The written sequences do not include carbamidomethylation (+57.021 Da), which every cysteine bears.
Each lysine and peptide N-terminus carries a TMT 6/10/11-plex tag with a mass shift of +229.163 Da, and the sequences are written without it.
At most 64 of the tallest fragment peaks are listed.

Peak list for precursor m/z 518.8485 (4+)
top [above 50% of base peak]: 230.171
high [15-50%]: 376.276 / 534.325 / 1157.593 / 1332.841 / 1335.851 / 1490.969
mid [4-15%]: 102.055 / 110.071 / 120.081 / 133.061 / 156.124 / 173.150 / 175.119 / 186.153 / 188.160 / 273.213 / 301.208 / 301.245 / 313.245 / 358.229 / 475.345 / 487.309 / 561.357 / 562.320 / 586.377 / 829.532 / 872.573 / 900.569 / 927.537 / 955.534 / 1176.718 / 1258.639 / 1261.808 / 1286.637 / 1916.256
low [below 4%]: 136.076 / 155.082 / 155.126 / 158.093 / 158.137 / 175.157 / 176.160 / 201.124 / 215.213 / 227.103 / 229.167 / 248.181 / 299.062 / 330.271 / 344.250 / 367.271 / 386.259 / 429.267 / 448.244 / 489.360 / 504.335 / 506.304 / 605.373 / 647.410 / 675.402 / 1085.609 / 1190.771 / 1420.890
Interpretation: QKNAVLNKLK (probable, 90%)
Formula: C83[13C]16H174N20[15N]4O22 | Calculated monoisotopic mass: 2071.3653 Da | Precursor mass error: -0.2 ppm | Share of listed intensity explained: 30% | Bond coverage: 5 of 9 | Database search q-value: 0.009 | Protein: Transmembrane and coiled-coil domain-containing protein 3 (TMCO3, Q6UWJ1) | Protein positions: 63-72 | Organism: Homo sapiens | Order taken from the database: K2-N3, V5-K8
Peaks accounted for:
intact tag 230.17
b1+ 358.23
y1+ 376.28
y2+ 489.36
b7-NH3++ 605.37
b3+ 829.53
a4+ 872.57
b4+ 900.57

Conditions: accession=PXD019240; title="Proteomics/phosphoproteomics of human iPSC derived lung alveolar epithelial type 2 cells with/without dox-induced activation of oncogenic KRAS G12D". Organism of origin: Homo sapiens. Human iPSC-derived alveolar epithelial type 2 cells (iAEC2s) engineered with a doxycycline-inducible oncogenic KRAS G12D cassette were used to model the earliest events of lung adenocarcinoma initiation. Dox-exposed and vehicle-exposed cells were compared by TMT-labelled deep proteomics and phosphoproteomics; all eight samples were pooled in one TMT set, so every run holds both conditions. Experimental condition: strain: iPSC line with NKX2-1 GFP and SFTPC tdTomato reporters; material: iPSC-derived alveolar epithelial type 2 cells; genotype: doxycycline-inducible KRAS G12D in AAVS1; extract: whole proteome; tmt mix: doxycycline vs vehicle. The proteins underwent trypsin digestion. Data acquired on Q Exactive HF-X. Processing: isotope clusters collapsed and converted to charge 1; other peaks left as measured.